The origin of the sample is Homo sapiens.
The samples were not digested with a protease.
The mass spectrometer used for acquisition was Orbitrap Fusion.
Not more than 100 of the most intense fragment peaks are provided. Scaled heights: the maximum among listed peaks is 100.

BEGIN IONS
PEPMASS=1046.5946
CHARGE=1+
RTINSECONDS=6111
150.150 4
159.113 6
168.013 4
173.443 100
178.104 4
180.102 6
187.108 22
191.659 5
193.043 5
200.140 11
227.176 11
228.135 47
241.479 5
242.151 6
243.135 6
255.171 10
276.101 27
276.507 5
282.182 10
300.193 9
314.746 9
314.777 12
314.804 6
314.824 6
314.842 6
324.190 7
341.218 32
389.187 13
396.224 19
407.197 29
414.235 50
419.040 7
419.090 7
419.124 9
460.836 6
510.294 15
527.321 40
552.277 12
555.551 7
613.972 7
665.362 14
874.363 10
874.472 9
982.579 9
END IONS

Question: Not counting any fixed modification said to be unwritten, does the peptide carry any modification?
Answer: Yes, namely oxidation on M7.

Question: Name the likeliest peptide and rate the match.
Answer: SVINILM[Oxidation]QL (secure)

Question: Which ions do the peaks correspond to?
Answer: b4 = 414.235 | b5 = 527.321 | internal INI = 341.218 | y3 = 407.197 | b2 = 187.108 | b4-H2O = 396.224 | b5-NH3 = 510.294 | y3-H2O = 389.187 | b3 = 300.193 | a2 = 159.113 | y2-H2O = 242.151

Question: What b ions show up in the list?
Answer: b2, b3, b4 and b5.

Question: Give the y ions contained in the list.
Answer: y3.

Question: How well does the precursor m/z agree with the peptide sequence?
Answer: With a calculated m/z of 1046.5914, the error comes to +3.0 ppm.